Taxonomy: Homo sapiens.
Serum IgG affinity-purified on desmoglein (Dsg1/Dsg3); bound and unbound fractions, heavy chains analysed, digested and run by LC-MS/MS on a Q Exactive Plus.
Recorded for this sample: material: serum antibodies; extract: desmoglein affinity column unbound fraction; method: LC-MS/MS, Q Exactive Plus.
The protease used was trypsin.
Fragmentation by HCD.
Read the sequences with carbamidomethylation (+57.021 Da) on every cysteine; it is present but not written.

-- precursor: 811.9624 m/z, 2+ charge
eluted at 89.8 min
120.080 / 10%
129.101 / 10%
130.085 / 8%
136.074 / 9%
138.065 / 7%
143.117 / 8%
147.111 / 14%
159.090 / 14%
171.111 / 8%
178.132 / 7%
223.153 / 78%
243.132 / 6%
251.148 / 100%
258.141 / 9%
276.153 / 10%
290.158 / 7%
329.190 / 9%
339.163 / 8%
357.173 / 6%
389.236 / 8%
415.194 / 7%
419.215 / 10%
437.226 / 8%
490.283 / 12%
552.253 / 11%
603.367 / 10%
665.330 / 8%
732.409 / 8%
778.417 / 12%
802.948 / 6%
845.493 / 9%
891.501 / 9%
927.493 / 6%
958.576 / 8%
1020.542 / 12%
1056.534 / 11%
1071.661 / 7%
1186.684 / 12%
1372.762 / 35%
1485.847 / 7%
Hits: {"HLWDLLLELTLEK": "99%"}
PTMs: none
Matched intensity: 82%
Bond coverage: 12 of 12
From protein: Spectrin alpha chain, erythrocytic 1 (SPTA1, P02549)
Species: Homo sapiens
Observed mass: 1621.910 Da
Order not shown by the fragments: none
Assignments:
| m/z | ion |
|---|---|
| 129.101 | y1-H2O |
| 130.085 | y1-NH3 |
| 147.111 | y1 |
| 159.090 | immonium W |
| 223.153 | a2 |
| 243.132 | LE internal |
| 251.148 | b2 |
| 258.141 | y2-H2O |
| 276.153 | y2 |
| 389.236 | y3 |
| 415.194 | LWD internal |
| 419.215 | b3-H2O |
| 437.226 | b3 |
| 490.283 | y4 |
| 552.253 | b4 |
| 603.367 | y5 |
| 665.330 | b5 |
| 732.409 | y6 |
| 778.417 | b6 |
| 802.948 | p-H2O²⁺ |
| 845.493 | y7 |
| 891.501 | b7 |
| 958.576 | y8 |
| 1020.542 | b8 |
| 1071.661 | y9 |
| 1186.684 | y10 |
| 1372.762 | y11 |
| 1485.847 | y12 |